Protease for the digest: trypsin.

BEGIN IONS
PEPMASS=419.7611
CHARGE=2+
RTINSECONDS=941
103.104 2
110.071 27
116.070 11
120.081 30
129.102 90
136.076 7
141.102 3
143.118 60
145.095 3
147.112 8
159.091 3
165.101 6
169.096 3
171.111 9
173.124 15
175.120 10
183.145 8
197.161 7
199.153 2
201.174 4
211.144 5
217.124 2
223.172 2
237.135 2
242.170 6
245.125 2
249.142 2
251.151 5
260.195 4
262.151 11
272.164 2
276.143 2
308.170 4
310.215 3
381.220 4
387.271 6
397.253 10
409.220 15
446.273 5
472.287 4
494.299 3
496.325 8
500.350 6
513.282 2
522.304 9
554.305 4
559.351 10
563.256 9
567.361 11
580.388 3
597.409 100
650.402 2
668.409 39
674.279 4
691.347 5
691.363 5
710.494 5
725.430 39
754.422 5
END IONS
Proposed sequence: GITAVHIK
Chance of being right: 99%
Modifications: none
Explained intensity: 43%
Bonds covered: 6 of 7
Residues the ladder does not order: G1-I2
Ions assigned:
y1-18 129.10
a2 143.12
y6 668.41
H immonium 110.07
TAVH internal 409.22
y5 567.36
y3 397.25
b2 171.11
y4 496.33
y1 147.11
AVH internal 308.17
y2 260.20
b3 272.16
y6-18 650.40